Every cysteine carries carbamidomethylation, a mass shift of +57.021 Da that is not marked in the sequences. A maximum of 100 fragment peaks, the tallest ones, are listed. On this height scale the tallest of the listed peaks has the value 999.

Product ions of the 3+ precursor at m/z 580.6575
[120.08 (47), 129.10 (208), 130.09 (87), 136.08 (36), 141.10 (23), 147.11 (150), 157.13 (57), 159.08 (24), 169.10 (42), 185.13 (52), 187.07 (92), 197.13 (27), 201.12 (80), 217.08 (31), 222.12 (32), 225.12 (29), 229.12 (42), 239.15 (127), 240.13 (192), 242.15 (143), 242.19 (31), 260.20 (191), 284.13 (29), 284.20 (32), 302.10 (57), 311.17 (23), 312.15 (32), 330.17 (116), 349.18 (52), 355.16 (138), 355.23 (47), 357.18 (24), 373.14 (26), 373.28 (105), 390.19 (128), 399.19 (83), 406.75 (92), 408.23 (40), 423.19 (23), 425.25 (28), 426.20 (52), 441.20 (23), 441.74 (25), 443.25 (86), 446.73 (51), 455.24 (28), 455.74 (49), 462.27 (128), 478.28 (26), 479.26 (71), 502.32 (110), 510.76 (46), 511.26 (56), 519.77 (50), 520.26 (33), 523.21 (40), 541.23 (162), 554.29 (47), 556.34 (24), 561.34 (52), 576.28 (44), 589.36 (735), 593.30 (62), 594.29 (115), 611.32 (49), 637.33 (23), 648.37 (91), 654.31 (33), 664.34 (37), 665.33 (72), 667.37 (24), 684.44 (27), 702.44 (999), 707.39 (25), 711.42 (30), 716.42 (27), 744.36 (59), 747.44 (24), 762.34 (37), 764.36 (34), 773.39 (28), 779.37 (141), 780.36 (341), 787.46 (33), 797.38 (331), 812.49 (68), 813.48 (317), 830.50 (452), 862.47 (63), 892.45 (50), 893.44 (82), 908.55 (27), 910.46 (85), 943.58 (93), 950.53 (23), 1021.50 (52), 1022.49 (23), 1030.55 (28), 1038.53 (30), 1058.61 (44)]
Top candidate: QKPAADADLQLSEILK (confidence 99%)
Modifications: none; Chemical formula: C76H130N20O26; Mass error: +2.4 ppm; Matched intensity: 82%; Bond coverage: 10 of 15; Protein: Chromodomain-helicase-DNA-binding protein 1-like (CHD1L, Q86WJ1); Residues the ladder does not order: Q1-D6
Peaks accounted for: [(120.08, "b2-H2O²⁺"), (129.10, "y1-H2O"), (130.09, "y1-NH3"), (147.11, "y1"), (159.08, "int(AD-CO)"), (169.10, "b3-NH3²⁺"), (187.07, "int(AD)"), (201.12, "int(LS)"), (217.08, "int(SE)"), (229.12, "int(DL)"), (239.15, "b2-H2O"), (240.13, "b2-NH3"), (242.15, "int(LQ)"), (242.19, "y2-H2O"), (260.20, "y2"), (302.10, "int(DAD)"), (312.15, "int(LSE-H2O)"), (330.17, "int(LSE)"), (355.16, "int(PAAD)"), (355.23, "int(LQL)"), (357.18, "int(DLQ)"), (373.14, "int(ADAD)"), (373.28, "y3"), (390.19, "b8-H2O²⁺"), (399.19, "b8²⁺"), (406.75, "y7-H2O²⁺"), (408.23, "b4-NH3"), (426.20, "int(PAADA)"), (443.25, "int(LSEI)"), (446.73, "b9-H2O²⁺"), (455.74, "b9²⁺"), (478.28, "b5-H2O"), (479.26, "b5-NH3"), (502.32, "y4"), (510.76, "b10-H2O²⁺"), (511.26, "b10-H2O²⁺ M+1"), (519.77, "b10²⁺"), (541.23, "int(PAADAD)"), (589.36, "y5"), (593.30, "b6-H2O"), (594.29, "b6-NH3"), (611.32, "b6"), (664.34, "b7-H2O"), (665.33, "b7-NH3"), (702.44, "y6"), (779.37, "b8-H2O"), (780.36, "b8-NH3"), (797.38, "b8"), (812.49, "y7-H2O"), (813.48, "y7-NH3"), (830.50, "y7"), (892.45, "b9-H2O"), (893.44, "b9-NH3"), (910.46, "b9"), (943.58, "y8"), (1021.50, "b10-NH3"), (1038.53, "b10"), (1058.61, "y9")]

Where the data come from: Source species: Homo sapiens. Precursor fragmentation: HCD.